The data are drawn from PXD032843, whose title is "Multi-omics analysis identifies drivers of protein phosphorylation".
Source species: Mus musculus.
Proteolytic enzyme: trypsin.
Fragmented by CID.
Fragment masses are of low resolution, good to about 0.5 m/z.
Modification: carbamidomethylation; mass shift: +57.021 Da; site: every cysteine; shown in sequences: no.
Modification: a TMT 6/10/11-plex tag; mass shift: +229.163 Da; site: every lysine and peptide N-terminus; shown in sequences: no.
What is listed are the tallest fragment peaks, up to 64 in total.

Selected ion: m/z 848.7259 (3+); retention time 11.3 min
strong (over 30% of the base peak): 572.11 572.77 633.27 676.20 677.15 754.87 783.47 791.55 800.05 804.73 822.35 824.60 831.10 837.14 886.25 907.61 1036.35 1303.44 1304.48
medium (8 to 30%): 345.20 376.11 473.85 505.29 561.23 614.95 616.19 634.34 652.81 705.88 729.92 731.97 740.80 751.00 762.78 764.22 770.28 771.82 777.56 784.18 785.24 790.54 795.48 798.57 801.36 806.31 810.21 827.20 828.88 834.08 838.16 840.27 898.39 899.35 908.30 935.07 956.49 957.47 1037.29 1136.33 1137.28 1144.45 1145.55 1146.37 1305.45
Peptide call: DSEDNRQS(ph)PAVNSSDQEK (secure, 98%)
PTMs: phosphorylation on S8; Bonds covered: 9 of 17; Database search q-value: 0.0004; Organism: Mus musculus; Measured neutral mass: 2543.156 Da; Order taken from the database: S2-E3, N5-R6, Q7-S8, P9-V11, N12-D15
Ions assigned: 376.11 -> y1 +K, 505.29 -> y2 +E, 633.27 -> y3 +Q, 1036.35 -> y7, 1303.44 -> y10 +PAV, 800.05 -> y12^2 +QS(ph), 935.07 -> y14^2 +NR, 345.20 -> b1 +D, 561.23 -> b3 +SE, 676.20 -> b4 +D, 473.85 -> b6^2 +NR, 754.87 -> b11^2, 956.49 -> b15^2, 616.19 -> y3-NH3, 751.00 -> y12-H3PO4^2, 828.88 -> y13-H3PO4^2, 572.11 -> b8-H3PO4^2, 762.78 -> b12-H3PO4^2, 806.31 -> b13-H3PO4^2, 907.61 -> b15-H3PO4^2, 634.34 -> y3+i, 677.15 -> b4+i, 1037.29 -> y7+i